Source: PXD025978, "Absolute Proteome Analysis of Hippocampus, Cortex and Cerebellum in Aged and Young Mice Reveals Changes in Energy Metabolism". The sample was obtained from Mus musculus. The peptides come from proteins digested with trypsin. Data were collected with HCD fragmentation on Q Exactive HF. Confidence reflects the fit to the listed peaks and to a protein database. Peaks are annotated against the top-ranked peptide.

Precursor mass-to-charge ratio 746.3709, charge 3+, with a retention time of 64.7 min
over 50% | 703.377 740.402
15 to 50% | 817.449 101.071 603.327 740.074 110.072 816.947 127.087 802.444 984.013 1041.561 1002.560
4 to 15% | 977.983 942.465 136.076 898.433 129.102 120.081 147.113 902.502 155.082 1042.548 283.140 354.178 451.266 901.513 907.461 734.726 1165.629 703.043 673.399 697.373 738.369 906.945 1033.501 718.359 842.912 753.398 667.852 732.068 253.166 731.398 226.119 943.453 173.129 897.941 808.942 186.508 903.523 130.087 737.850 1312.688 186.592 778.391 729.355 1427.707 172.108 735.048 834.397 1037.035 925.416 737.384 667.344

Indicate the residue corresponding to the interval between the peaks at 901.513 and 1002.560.
The step is 101.047; threonine (T) has residue mass 101.048 and matches it.

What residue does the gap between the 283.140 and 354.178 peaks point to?
Gap of 71.038 observed, consistent with residue mass 71.037 for alanine (A).

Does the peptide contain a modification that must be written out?
No modifications to list.

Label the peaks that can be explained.
101.071	immonium Q
120.081	immonium F
127.087	a2
129.102	y1-H2O
130.087	y1-NH3
136.076	immonium Y
147.113	y1
155.082	b2
283.140	b3
354.178	b4
451.266	y8 2+
673.399	y6
778.391	y13 2+
802.444	y7
834.397	y14-NH3 2+
842.912	y14 2+
897.941	y15-H2O 2+
898.433	y15-NH3 2+
901.513	y8
906.945	y15 2+
925.416	b9
942.465	y16 2+
977.983	y17 2+
1002.560	y9
1033.501	y18-NH3 2+
1165.629	y10
1312.688	y11
1427.707	y12

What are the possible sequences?
GPQAAQEQDFYTVELERGAK
Confidence: 0.99
Other candidates: n/a